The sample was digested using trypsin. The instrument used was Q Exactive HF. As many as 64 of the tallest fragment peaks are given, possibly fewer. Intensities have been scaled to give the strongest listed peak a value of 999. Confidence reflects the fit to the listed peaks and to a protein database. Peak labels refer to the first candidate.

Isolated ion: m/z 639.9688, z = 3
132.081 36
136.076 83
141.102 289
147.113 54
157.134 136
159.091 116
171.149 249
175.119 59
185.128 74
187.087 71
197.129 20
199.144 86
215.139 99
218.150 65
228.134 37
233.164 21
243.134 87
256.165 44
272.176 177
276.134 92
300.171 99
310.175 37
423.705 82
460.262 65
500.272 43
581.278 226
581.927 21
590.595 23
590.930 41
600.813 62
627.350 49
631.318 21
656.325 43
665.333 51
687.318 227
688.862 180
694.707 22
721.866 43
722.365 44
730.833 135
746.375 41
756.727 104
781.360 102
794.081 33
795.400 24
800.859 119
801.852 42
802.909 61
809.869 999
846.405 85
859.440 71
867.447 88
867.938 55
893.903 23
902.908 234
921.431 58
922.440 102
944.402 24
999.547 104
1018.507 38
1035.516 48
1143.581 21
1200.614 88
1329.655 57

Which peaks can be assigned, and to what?
imm W 159.091; y1 175.119; a2 272.176; b2 300.171; y7^2 423.705; y3 460.262; y10^2 581.278; y12^2 687.318; y13^2 730.833; y14^2 781.360; y15-H2O^2 800.859; y15^2 809.869; y7 846.405; y16-H2O^2 893.903; y16^2 902.908; y8-NH3 944.402

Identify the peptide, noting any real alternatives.
IWGTSPDSIDAAEDRER 99%

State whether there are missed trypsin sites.
1, located after R15.

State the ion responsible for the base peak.
The ion at m/z 809.869 is y15^2, corresponding to the last 15 residues (GTSPDSIDAAEDRER), charge 2+.

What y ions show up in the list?
y1, y3, y7, y10, y12, y13, y14, y15 and y16.

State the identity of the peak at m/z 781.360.
The annotation at m/z 781.360 is y14^2, which stands for the last 14 residues (TSPDSIDAAEDRER), charge 2+.